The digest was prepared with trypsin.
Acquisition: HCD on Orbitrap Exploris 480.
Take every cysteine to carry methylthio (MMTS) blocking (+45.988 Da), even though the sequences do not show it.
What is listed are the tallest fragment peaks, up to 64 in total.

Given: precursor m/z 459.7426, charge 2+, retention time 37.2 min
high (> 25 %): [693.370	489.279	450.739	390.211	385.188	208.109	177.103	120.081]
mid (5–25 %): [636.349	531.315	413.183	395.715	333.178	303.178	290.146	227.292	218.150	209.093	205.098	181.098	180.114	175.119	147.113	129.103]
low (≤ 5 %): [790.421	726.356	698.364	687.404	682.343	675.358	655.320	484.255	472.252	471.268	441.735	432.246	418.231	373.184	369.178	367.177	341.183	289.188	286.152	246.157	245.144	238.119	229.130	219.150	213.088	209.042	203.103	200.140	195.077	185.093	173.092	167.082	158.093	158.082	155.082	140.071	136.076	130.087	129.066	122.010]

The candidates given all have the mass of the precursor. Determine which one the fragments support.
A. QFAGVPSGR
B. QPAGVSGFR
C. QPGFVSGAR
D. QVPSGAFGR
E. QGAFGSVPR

The answer is C, QPGFVSGAR. Matching the b and y ions to the spectrum gives 3 for A, 4 for B, 10 for C, 3 for D and 3 for E.

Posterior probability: 99%
Annotation: 175.119 = y1, 246.157 = y2, 303.178 = y3, 390.211 = y4, 489.279 = y5, 245.144 = y5^2, 636.349 = y6, 693.370 = y7, 790.421 = y8, 395.715 = y8^2, 158.093 = y1-NH3, 229.130 = y2-NH3, 286.152 = y3-NH3, 373.184 = y4-NH3, 471.268 = y5-H2O, 472.252 = y5-NH3, 675.358 = y7-H2O, 208.109 = b2-H2O, 209.093 = b2-NH3, 413.183 = b4-NH3, 655.320 = b7-H2O, 726.356 = b8-H2O, 450.739 = precursor-H2O^2, 129.066 = GA internal, 155.082 = PG internal, 177.103 = GF-CO internal, 205.098 = GF internal, 120.081 = immonium F